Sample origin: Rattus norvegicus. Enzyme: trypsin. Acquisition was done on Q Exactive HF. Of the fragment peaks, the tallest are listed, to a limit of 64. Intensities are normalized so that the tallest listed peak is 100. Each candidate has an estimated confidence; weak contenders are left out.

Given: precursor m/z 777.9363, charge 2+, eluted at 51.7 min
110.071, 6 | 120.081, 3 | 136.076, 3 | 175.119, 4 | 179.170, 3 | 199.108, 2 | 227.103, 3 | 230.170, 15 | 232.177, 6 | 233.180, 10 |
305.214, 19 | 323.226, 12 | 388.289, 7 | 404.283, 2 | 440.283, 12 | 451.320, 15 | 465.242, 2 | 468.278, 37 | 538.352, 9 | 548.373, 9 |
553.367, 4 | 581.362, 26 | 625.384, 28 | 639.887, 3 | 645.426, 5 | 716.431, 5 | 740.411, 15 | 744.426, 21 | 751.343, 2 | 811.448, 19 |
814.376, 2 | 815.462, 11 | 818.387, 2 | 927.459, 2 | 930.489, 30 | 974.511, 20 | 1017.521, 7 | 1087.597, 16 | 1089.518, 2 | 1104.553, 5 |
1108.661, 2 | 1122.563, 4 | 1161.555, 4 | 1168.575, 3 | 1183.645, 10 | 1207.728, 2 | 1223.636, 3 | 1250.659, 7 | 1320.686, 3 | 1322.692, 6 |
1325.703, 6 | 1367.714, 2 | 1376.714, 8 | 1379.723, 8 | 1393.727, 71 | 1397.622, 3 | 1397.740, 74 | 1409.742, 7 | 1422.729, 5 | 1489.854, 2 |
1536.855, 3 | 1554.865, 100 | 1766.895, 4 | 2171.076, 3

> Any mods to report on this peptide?
Yes, namely a TMTpro tag on the N-terminus and a TMTpro tag on K8.

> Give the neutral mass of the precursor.
A neutral mass of 1553.858 Da follows from (m/z − 1.00728) × 2.

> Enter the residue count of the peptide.
8 residues long.

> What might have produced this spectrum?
{"(+304.21)-YLYADSSK(+304.21)": "high, 99%"}

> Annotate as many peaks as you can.
136.08 is immonium Y, 305.21 is tag ion, 440.28 is a_1, 451.32 is y_1, 468.28 is b_1, 538.35 is y_2, 553.37 is a_2, 581.36 is b_2, 625.38 is y_3, 716.43 is a_3, 740.41 is y_4, 744.43 is b_3, 811.45 is y_5, 815.46 is b_4, 930.49 is b_5, 974.51 is y_6, 1017.52 is b_6, 1087.60 is y_7, 1104.55 is b_7, 1554.87 is prec

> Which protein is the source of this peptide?
EH domain binding protein 1 (Ehbp1, F1LVX2), residues 353 to 360; number of other genes with the same peptide: 1.

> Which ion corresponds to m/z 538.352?
m/z 538.352 is labelled y_2, which refers to the last 2 residues (SK), charge 1+.

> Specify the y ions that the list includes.
y1, y2, y3, y4, y5, y6 and y7.

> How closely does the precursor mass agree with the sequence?
Theory gives m/z 777.9366; the error is then -0.4 ppm.